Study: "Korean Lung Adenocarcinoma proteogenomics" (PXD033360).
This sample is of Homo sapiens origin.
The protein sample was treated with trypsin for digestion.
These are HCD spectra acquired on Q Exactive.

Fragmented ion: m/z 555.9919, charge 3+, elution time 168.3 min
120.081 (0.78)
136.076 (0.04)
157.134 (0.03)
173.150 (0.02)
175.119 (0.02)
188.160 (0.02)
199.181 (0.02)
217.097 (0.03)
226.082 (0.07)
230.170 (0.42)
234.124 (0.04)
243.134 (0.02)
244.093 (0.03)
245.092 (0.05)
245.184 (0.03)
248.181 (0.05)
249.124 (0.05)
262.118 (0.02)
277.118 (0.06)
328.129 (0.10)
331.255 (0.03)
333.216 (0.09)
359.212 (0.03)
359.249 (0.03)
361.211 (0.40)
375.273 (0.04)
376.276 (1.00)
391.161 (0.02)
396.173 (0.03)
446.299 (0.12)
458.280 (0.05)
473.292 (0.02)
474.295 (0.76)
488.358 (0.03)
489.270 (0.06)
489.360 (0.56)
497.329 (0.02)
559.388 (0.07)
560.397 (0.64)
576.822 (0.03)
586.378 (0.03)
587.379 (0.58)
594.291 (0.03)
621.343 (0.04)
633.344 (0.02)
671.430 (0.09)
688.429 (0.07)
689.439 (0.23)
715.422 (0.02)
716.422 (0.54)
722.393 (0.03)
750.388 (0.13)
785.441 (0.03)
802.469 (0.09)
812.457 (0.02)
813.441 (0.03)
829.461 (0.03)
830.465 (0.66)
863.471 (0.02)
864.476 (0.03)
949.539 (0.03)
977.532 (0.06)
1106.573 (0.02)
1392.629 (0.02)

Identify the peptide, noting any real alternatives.
(+229.16)-MIIENFEALK(+229.16) 99%

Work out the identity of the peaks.
y1 376.276, Imm-F 120.081, b2 474.295, b5 830.465, y3 560.397, b3 587.379, y2 489.360, b4 716.422, cleaved tag 230.170, b1 361.211, y4 689.439, a2 446.299, a5 802.469, y4-H2O 671.430, a1 333.216, internal-EN-H2O 226.082, a3 559.388, a4 688.429, internal-FE 277.118, b6 977.532, internal-FE-CO 249.124, internal-NF-CO 234.124, a6 949.539, internal-EN 244.093, y2(2+) 245.184, y1-NH3 359.249, b5-NH3 813.441, b7 1106.573, internal-NF 262.118, internal-ENF 391.161, b5-H2O 812.457, internal-IE 243.134

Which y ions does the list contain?
y1, y2, y3 and y4.

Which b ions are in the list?
b1, b2, b3, b4, b5, b6 and b7.

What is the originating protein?
RNA-binding protein 26 (RBM26, Q5T8P6), residues 5 to 14.